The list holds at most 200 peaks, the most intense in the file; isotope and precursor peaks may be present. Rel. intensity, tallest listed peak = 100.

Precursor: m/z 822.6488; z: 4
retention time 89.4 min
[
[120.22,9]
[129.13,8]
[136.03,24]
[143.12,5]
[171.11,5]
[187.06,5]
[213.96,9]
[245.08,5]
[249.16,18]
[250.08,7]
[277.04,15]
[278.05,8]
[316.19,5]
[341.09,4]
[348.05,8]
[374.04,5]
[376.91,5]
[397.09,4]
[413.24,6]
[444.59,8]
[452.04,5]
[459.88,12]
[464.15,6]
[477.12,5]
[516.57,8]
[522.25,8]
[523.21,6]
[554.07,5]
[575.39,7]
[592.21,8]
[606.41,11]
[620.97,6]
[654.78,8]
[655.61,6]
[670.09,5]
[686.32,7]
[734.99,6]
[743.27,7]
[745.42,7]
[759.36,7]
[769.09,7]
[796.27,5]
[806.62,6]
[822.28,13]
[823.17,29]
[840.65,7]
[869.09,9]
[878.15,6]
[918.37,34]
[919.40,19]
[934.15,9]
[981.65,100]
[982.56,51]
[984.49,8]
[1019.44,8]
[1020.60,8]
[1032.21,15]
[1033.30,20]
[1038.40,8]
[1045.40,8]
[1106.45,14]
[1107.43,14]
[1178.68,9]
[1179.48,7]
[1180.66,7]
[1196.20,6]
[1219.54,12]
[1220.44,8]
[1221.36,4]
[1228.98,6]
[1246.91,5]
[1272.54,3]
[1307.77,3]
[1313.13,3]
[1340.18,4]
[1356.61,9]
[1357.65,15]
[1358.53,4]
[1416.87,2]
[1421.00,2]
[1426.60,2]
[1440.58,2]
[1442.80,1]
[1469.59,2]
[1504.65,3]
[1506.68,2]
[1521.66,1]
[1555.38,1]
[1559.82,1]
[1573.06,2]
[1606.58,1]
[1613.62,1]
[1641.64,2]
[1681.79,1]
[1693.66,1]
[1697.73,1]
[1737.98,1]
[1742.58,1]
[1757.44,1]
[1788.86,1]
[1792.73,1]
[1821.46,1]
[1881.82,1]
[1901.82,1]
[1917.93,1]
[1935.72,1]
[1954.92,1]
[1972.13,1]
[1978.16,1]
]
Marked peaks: 981.65: y19²⁺ | 918.37: y8 | 136.03: imm Y | 919.40: y8 isotope | 249.16: a2 | 1032.21: b9 | 277.04: b2 | 1106.45: y10 | 459.88: y8²⁺ or b8²⁺ | 1219.54: y11 | 869.09: y16²⁺ | 1356.61: y12 | 1019.44: y9 | 654.78: y19³⁺ or b11-H2O²⁺ | 348.05: b3 | 592.21: b5 | 522.25: y4 | 1220.44: y11 isotope | 840.65: y15²⁺ | 477.12: b4 | 1469.59: y13
Peptide call: IYAEDPDNNFM[+15.9949]PGAGPLLHLSTPPSDVFTR, probability 0.99
Formula: C147H219N37O47S | Precursor error: +1.7 ppm | Share of listed intensity explained: 41% | Cleavages seen: 15 of 29 | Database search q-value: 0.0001 | Neutral mass: 3286.566 Da

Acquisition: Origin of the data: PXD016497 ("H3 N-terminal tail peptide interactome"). Species sampled: Xenopus laevis. Digested with trypsin. Mass spectrometer Orbitrap Fusion, fragmentation HCD. Expect fragment mass errors of up to 0.5 m/z.